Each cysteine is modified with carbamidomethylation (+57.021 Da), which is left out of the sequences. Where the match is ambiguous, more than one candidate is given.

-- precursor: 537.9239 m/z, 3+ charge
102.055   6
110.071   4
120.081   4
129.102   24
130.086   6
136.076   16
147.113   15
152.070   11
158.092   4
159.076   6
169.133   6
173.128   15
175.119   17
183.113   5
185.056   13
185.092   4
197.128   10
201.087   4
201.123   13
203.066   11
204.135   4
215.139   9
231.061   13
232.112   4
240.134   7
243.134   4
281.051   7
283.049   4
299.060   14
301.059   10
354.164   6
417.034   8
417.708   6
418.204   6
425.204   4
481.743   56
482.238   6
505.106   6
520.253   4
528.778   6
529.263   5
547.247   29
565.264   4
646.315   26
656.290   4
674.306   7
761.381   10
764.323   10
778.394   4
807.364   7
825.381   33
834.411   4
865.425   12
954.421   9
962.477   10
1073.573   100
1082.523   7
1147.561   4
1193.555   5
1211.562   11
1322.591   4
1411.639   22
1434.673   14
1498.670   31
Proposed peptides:
- LSAEEKEPYEAM[Oxidation]AK (99%)
PTMs: oxidation on M12
Calculated mass: 1610.7498 Da
Precursor error: +0.1 ppm
Backbone bonds with an ion: 8 of 13
Observed mass: 1610.750 Da
Peak identities:
825.381 y7
1498.670 y13
129.102 y1-H2O
1411.639 y12
136.076 immonium Y
173.128 a2
147.113 y1
1434.673 y13-CH4SO
201.123 b2
1211.562 y10
761.381 y7-CH4SO
954.421 y8
807.364 y7-H2O
1082.523 y9
102.055 immonium E
130.086 y1-NH3
183.113 b2-H2O
1193.555 y10-H2O
565.264 y5
1322.591 y11-H2O
1147.561 y10-CH4SO

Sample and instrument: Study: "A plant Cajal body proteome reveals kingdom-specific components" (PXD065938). This one is from Nicotiana benthamiana. Sample conditions: material: leaf nuclear fractions and isolated Cajal bodies; extract: fluorescence-activated sorted nuclei and particles, crosslink reversed; method: label-free, Orbitrap Exploris 480, top20 HCD; pooled peak list. The sample was digested using trypsin. Fragments with a clear isotope pattern were recalculated as singly charged ions.